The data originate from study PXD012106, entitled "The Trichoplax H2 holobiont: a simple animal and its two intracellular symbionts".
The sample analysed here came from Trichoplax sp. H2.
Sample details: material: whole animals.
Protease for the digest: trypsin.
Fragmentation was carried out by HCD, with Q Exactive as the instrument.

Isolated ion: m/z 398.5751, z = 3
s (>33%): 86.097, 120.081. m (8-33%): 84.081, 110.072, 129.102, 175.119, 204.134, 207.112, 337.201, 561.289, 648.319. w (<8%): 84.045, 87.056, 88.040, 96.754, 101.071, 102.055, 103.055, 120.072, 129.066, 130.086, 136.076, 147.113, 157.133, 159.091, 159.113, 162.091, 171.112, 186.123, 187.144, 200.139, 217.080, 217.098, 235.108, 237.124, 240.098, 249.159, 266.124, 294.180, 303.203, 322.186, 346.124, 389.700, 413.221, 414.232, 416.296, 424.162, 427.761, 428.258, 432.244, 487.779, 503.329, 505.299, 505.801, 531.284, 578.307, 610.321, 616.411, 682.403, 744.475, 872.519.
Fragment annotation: 84.05 [imm(Q-NH3)], 84.08 [imm(K-NH3)], 86.10 [imm(L/I)], 101.07 [imm(Q)], 110.07 [imm(H)], 157.13 [a2], 175.12 [y1], 200.14 [y3-NH3²⁺], 322.19 [b3], 337.20 [y8³⁺], 416.30 [y3], 427.76 [y7-H2O²⁺], 428.26 [y7-NH3²⁺], 503.33 [y4], 505.30 [y8²⁺], 505.80 [y8²⁺ iso1], 578.31 [b5], 616.41 [y5], 744.48 [y6], 872.52 [y7]
Best candidate: ALHQQLSLKR
Match confidence: 99%
Chemical formula: C52H92N18O14
Intensity explained: 30%
Cleavages seen: 7 of 9
From protein: HP domain-containing protein (TRIADDRAFT_29447, B3S5C6)
Protein positions: 369-378
Neutral mass: 1192.703 Da
Order taken from the database: A1-L2, L8-K9